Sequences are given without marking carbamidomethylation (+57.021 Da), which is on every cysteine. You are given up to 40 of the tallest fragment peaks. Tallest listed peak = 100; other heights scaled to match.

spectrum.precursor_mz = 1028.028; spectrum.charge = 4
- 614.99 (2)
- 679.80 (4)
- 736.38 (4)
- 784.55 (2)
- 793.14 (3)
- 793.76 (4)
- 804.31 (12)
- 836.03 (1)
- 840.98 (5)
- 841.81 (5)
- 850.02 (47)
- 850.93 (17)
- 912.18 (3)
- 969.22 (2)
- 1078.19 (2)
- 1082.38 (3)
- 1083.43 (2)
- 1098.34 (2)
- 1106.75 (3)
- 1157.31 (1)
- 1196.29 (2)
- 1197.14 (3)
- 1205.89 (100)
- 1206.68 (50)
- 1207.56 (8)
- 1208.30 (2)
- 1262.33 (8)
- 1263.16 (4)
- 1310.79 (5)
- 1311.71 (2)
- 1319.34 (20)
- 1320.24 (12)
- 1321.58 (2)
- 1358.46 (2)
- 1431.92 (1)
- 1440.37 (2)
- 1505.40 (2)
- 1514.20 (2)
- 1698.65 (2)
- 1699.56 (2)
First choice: HLEGMSDQAIM(+15.99)ELNLPTGIPIVYELDQNLKPTKPMR selected as M+1 - 85%
Mods: oxidation on M11
Calculated monoisotopic mass: 4107.0843 Da
Explained intensity: 62%
Neutral mass: 4108.083 Da (M+1 peak)
Labelled peaks:
y19++ 1106.75
y21++ 1205.89
y21+++ 804.31
y22++ 1262.33
y22+++ 841.81
y23++ 1319.34
b9 969.22
b10 1082.38
b12 1358.46
b12++ 679.80
b13++ 736.38
b14++ 793.14
b15 1698.65
b15++ 850.02
b10 13C 1083.43
b15 13C 1699.56

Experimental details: Proteolytic enzyme: trypsin. Fragmentation | CID. The fragment scans are low resolution (about ±0.5 m/z).